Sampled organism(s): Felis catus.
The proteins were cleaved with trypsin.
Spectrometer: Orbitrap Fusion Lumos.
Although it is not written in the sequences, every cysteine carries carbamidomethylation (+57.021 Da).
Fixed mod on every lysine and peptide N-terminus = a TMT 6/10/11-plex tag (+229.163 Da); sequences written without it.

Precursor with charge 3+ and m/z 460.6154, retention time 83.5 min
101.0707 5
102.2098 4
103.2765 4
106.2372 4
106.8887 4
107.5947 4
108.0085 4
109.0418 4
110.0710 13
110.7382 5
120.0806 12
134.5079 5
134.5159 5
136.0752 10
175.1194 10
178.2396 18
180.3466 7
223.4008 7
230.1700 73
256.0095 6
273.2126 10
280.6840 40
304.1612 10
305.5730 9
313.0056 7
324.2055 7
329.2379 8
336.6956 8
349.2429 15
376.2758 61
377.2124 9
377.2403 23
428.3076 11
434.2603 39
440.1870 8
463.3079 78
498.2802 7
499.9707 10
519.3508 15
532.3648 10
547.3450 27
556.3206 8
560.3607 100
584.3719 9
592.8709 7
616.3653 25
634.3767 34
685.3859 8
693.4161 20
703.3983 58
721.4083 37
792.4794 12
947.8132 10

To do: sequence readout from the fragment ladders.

The precursor ion at m/z 460.6154 carries charge 3+, so its neutral mass is 1378.824 Da.

The y ions, taken from the C-terminus, build up from water plus a proton (19.018):
y1 376.2758: +357.2580 = K(+229.16)
y2 463.3079: +87.0321 = S
y3 560.3607: +97.0528 = P
MH+ exceeds the last y ion by 819.47, corresponding to an unresolved gap

Stepping through the b ions from the N-terminus, beginning from a proton (1.007):
b1 377.2403: +376.2330 = F with the terminal +229.16
b2 434.2603: +57.0200 = G
b3 547.3450: +113.0847 = L/I
b4 634.3767: +87.0317 = S
b5 721.4083: +87.0316 = S

The complement of y 560.3607 lies 99.07 from b 721.4083: V

Answer: the peptide is FGISSVPSK, with calculated mass 1378.823 Da. The ladders do not distinguish L from I.

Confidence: high
Labelled peaks: 376.2758 y1+; 463.3079 y2+; 560.3607 y3+; 280.6840 y3++; 377.2403 b1+; 434.2603 b2+; 547.3450 b3+; 634.3767 b4+; 721.4083 b5+; 616.3653 b4-H2O+; 703.3983 b5-H2O+; 349.2429 a1+; 519.3508 a3+; 693.4161 a5+; 120.0806 immonium F; 230.1700 intact tag